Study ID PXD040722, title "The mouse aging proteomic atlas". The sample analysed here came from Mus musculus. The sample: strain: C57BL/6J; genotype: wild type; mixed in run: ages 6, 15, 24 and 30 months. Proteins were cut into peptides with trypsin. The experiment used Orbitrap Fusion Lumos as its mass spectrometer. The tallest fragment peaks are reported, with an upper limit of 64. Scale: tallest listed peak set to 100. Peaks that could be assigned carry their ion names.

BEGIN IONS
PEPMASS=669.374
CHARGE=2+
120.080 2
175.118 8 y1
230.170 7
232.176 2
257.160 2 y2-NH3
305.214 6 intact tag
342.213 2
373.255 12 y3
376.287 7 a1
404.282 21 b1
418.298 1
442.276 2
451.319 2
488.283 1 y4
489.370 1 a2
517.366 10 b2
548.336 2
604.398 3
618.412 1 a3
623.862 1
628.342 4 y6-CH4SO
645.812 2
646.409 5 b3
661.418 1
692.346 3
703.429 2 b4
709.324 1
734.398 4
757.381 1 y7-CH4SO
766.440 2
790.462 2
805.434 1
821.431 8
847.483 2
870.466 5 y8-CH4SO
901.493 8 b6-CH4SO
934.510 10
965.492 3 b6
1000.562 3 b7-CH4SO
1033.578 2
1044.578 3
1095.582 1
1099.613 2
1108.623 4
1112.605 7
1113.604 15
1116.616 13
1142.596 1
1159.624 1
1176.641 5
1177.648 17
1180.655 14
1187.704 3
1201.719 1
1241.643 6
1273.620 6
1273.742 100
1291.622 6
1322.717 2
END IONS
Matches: {"(tmtpro)-VLEGM(ox)DVVR": "99%"}
Explained intensity: 27%
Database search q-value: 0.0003
Protein match: Peptidyl-prolyl cis-trans isomerase B (Ppib, P24369)
Location: 172-180
Measured neutral mass: 1336.733 Da
Order not shown by the fragments: none